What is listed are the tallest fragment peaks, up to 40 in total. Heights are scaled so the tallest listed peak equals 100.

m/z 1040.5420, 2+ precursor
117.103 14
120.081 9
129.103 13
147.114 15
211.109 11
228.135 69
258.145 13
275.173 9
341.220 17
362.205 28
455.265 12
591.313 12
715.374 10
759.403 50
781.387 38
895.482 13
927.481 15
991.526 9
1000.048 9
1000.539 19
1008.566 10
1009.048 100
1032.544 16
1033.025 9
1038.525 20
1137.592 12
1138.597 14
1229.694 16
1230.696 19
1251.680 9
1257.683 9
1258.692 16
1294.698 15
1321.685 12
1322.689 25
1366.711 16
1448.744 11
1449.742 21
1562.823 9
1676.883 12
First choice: no confident match
Observed mass: 2079.069 Da

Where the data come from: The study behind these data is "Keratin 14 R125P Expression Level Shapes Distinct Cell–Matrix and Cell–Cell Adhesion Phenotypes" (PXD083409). Taxonomy: Homo sapiens. Sample details: material: integrin adhesion complexes from keratinocytes; time: 72 h culture; extract: DTBP-crosslinked integrin adhesion complex isolation, in-gel trypsin digestion. Protease used: trypsin. For these measurements the instrument was Q Exactive HF.